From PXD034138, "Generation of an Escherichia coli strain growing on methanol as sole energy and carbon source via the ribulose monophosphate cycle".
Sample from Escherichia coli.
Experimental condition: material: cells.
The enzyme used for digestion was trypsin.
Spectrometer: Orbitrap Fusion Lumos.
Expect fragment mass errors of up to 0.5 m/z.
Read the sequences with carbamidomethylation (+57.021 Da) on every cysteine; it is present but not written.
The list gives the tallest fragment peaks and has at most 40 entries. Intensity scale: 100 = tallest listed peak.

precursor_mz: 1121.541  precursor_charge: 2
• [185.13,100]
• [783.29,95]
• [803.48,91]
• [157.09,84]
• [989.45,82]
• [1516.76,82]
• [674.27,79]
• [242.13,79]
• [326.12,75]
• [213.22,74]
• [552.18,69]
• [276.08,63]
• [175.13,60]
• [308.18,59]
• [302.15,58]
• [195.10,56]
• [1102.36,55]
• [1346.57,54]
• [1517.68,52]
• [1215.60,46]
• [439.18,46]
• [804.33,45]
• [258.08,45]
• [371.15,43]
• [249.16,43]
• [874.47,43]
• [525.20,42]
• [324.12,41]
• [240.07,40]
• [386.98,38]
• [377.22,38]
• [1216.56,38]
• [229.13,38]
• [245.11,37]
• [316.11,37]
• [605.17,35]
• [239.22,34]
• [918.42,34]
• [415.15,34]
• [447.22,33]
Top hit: ALCDEHGIMLIADEVQSGAGR
Assignment confidence: fairly confident
PTMs: only the fixed ones | Chemical formula: C92H152N28O33S2 | Explained intensity: 47% | Cleavages seen: 12 of 20 | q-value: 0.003 | Protein: 4-aminobutyrate aminotransferase GabT (gabT, P22256) | Protein positions: 227-247 | Measured neutral mass: 2241.067 Da | Order taken from the database: A1-L2, C3-H6, V15-Q16, S17-G20
Labelled peaks:
157.09 a2 or y1-H2O
175.13 y1
185.13 b2
447.22 y5
674.27 y7
783.29 b7
803.48 y8
804.33 y8+i
918.42 y9
989.45 y10
1102.36 y11
1215.60 y12
1216.56 y12+i
1346.57 y13
1516.76 y15
1517.68 y15+i